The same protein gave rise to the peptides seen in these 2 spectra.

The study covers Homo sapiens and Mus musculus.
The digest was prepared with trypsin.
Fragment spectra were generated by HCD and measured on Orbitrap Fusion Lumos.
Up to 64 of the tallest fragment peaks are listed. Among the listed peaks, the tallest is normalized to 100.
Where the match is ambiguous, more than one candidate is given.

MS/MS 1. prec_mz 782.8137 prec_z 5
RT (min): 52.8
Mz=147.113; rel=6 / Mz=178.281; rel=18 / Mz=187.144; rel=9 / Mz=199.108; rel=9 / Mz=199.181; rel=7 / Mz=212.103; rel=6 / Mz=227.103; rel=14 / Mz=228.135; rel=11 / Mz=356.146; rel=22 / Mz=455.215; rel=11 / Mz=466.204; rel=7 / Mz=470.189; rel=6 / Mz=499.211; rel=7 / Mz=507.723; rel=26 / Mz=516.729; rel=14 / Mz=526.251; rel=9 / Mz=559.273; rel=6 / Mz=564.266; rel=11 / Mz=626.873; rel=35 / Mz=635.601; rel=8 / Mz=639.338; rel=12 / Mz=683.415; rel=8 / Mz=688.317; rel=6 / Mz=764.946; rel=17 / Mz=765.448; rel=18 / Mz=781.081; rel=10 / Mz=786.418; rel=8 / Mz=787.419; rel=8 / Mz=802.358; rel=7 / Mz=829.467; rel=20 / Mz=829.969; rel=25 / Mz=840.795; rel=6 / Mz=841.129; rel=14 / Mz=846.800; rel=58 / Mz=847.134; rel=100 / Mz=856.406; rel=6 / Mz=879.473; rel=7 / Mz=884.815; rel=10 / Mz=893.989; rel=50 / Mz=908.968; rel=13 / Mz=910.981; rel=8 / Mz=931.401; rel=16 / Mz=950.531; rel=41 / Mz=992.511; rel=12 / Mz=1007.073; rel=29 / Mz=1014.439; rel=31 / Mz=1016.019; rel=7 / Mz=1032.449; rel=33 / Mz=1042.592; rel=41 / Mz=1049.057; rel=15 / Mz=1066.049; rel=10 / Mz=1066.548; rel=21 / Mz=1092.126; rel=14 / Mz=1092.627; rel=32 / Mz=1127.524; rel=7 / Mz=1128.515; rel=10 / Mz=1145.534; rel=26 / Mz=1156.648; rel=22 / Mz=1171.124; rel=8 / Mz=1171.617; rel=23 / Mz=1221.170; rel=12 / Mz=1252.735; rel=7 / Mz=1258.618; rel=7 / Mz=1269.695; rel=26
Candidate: SDIKDENETILNPEEVALLEEYIPTRHTSVTLLK (99%)
Labelled peaks: 147.113 [y1], 187.144 [y3 2+], 1252.735 [y11], 626.873 [y11 2+], 683.415 [y12 2+], 764.946 [y13 2+], 829.467 [y14 2+], 893.989 [y15 2+], 950.531 [y16 2+], 1007.073 [y17 2+], 1042.592 [y18 2+], 1092.126 [y19 2+], 1156.648 [y20 2+], 1221.170 [y21 2+], 1269.695 [y22 2+], 846.800 [y22 3+], 884.815 [y23 3+], 559.273 [b5], 688.317 [b6], 802.358 [b7], 931.401 [b8], 466.204 [b8 2+], 1032.449 [b9], 516.729 [b9 2+], 1145.534 [b10], 1258.618 [b11], 1014.439 [b9-H2O], 507.723 [b9-H2O 2+], 1127.524 [b10-H2O], 1128.515 [b10-NH3], 564.266 [b10-H2O 2+], 199.108 [internal-PT], 212.103 [internal-NP], 227.103 [internal-PE], 228.135 [internal-LN], 356.146 [internal-PEE], 455.215 [internal-PEEV], 470.189 [internal-NPEE], 526.251 [internal-PEEVA], 639.338 [internal-PEEVAL], 765.448 [y13 2+ 13C], 829.969 [y14 2+ 13C], 847.134 [y22 3+ 13C], 1092.627 [y19 2+ 13C]

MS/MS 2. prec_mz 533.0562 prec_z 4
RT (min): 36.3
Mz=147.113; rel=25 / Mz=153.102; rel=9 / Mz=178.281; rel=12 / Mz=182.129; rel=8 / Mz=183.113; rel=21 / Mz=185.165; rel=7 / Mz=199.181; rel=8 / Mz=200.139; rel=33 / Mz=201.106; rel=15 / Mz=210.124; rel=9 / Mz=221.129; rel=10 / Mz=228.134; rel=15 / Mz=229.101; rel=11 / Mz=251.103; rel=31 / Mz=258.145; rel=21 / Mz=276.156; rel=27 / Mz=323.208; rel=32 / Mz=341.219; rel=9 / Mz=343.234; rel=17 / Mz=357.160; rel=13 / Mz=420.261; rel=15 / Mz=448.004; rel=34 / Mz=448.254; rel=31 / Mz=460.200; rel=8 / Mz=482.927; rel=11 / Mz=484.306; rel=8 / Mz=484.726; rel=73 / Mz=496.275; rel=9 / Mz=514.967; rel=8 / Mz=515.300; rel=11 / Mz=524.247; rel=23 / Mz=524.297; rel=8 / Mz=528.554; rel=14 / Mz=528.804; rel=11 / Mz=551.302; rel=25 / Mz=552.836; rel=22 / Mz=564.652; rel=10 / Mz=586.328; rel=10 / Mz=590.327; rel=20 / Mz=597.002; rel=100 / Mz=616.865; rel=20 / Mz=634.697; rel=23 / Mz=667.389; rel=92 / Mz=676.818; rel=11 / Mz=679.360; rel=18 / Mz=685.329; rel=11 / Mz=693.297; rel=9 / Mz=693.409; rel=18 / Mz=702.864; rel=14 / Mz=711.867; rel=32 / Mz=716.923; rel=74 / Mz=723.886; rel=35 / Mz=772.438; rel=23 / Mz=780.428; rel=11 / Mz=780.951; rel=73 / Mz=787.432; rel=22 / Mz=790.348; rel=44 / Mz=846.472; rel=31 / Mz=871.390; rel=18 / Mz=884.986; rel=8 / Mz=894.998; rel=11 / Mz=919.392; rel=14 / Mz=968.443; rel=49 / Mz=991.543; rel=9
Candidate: QVLPMQVTQHARALVNPVK (99%)
Labelled peaks: 147.113 [y1], 343.234 [y3], 484.306 [y9 2+], 323.208 [y9 3+], 552.836 [y10 2+], 616.865 [y11 2+], 667.389 [y12 2+], 716.923 [y13 2+], 780.951 [y14 2+], 846.472 [y15 2+], 564.652 [y15 3+], 894.998 [y16 2+], 597.002 [y16 3+], 448.004 [y16 4+], 634.697 [y17 3+], 228.134 [b2], 341.219 [b3], 787.432 [b14 2+], 772.438 [y14-NH3 2+], 210.124 [b2-H2O], 420.261 [b4-H2O], 551.302 [b5-H2O], 679.360 [b6-H2O], 884.986 [b16-H2O 2+], 200.139 [a2], 528.554 [parent-H2O 4+], 528.804 [parent-NH3 4+], 201.106 [internal-PM-CO], 229.101 [internal-PM], 357.160 [internal-PMQ], 685.329 [internal-PMQVTQ], 448.254 [y16 4+ 13C]

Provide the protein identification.
Intermembrane lipid transfer protein VPS13B (VPS13B, Q7Z7G8, Homo sapiens).